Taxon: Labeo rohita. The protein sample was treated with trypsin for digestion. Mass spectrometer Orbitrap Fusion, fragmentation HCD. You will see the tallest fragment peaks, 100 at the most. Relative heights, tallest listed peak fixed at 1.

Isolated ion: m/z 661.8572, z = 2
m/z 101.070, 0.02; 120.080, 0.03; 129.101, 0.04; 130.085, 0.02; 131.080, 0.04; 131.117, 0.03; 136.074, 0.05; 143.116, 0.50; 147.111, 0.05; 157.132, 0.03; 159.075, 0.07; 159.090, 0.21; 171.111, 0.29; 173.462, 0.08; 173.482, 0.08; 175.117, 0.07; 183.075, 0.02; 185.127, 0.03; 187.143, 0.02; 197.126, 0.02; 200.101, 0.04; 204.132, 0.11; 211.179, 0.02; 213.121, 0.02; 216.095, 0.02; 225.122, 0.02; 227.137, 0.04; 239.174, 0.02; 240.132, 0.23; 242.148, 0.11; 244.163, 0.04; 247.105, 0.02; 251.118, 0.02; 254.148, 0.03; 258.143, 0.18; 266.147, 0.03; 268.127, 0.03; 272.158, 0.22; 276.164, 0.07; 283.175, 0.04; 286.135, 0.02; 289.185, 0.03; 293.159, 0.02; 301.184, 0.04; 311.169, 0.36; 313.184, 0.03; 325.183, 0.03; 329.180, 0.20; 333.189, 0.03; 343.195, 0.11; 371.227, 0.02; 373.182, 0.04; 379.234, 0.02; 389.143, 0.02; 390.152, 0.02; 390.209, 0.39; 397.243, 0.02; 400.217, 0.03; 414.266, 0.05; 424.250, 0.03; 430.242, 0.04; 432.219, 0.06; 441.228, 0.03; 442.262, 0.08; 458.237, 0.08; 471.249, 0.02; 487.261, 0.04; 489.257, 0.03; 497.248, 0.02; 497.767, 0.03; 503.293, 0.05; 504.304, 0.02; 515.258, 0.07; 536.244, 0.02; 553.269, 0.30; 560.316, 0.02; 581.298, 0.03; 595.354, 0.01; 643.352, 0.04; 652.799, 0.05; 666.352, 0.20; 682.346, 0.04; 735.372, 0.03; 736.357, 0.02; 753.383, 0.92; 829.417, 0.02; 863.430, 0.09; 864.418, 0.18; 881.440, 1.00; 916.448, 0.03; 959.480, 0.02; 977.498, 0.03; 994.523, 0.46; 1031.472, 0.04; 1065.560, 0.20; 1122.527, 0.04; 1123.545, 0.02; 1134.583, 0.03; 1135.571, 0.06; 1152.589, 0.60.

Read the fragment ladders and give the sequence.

The precursor appears at m/z 661.8572 with charge 2+; its neutral mass is 1321.700 Da.

Here is the y series, read from the C-terminus and starting from water plus a proton (19.018):
y1 175.117: +156.099 = R
y2 276.164: +101.047 = T
y3 390.209: +114.045 = N
y4 553.269: +163.060 = Y
y5 666.352: +113.083 = L/I
y6 753.383: +87.031 = S
y7 881.440: +128.057 = Q
y8 994.523: +113.083 = L/I
y9 1065.560: +71.037 = A
y10 1152.589: +87.029 = S
The whole peptide (MH+) lies 170.12 above the last y ion, matching perhaps A + V, or G + L/I (order unknown)

Here is the b series, read from the N-terminus and starting from a proton (1.007):
b2 171.111: +170.104 = perhaps A + V, or G + L/I (order unknown)
b3 258.143: +87.032 = S
b4 329.180: +71.037 = A
b5 442.262: +113.082 = L/I

These singly charged ions give only part of the sequence: <gap 170.104>SALQSLYNTR. Any L could be I.

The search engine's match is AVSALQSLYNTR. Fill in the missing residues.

170.104 = AV (calculated 170.106)
Whole peptide: calculated 1321.699 Da, measured 1321.700.

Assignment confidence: very high, 99%
Peak annotations: 101.070 [immonium Q]; 131.080 [int. SA-CO]; 136.074 [immonium Y]; 143.116 [a2]; 157.132 [int. AL-CO]; 159.075 [int. SA]; 171.111 [b2]; 175.117 [y1]; 185.127 [int. AL]; 216.095 [int. QS]; 240.132 [b3-H2O]; 242.148 [int. LQ]; 254.148 [int. SAL-H2O]; 258.143 [b3]; 272.158 [int. SAL]; 276.164 [y2]; 301.184 [a4]; 311.169 [b4-H2O]; 313.184 [int. ALQ]; 329.180 [b4]; 371.227 [int. VSAL]; 373.182 [y3-NH3]; 390.209 [y3]; 400.217 [int. SALQ]; 414.266 [a5]; 424.250 [b5-H2O]; 432.219 [y7-H2O 2+]; 441.228 [y7 2+]; 442.262 [b5]; 489.257 [y8-NH3 2+]; 497.767 [y8 2+]; 536.244 [y4-NH3]; 553.269 [y4]; 666.352 [y5]; 735.372 [y6-H2O]; 736.357 [y6-NH3]; 753.383 [y6]; 863.430 [y7-H2O]; 864.418 [y7-NH3]; 881.440 [y7]; 977.498 [y8-NH3]; 994.523 [y8]; 1065.560 [y9]; 1134.583 [y10-H2O]; 1135.571 [y10-NH3]; 1152.589 [y10]